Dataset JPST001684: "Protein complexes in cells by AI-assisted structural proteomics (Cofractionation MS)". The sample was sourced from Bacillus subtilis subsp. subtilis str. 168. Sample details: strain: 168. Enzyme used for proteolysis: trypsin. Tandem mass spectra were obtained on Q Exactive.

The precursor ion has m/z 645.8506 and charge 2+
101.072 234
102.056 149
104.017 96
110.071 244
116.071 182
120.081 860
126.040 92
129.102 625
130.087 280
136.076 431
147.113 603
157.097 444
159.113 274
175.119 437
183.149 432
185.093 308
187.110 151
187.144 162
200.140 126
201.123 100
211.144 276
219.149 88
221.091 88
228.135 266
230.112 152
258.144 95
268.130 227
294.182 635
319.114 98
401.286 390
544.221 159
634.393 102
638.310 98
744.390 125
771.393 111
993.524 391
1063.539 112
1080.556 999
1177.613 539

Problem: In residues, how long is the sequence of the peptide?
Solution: 11 amino acid residues.

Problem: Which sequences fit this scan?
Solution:
1) LPSTEELQVFK 99%

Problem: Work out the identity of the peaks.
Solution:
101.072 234 imm. Q
102.056 149 imm. E
104.017 96 ?
110.071 244 ?
116.071 182 ?
120.081 860 imm. F
126.040 92 ?
129.102 625 y1-H2O
130.087 280 y1-NH3
136.076 431 ?
147.113 603 y1
157.097 444 int PS-CO
159.113 274 ?
175.119 437 ?
183.149 432 a2
185.093 308 int PS
187.110 151 ?
187.144 162 ?
200.140 126 int QV-CO
201.123 100 ?
211.144 276 b2
219.149 88 ?
221.091 88 ?
228.135 266 int QV
230.112 152 ?
258.144 95 ?
268.130 227 ?
294.182 635 y2
319.114 98 ?
401.286 390 ?
544.221 159 int PSTEE
634.393 102 y5
638.310 98 ?
744.390 125 ?
771.393 111 ?
993.524 391 y8
1063.539 112 y9-NH3
1080.556 999 y9
1177.613 539 y10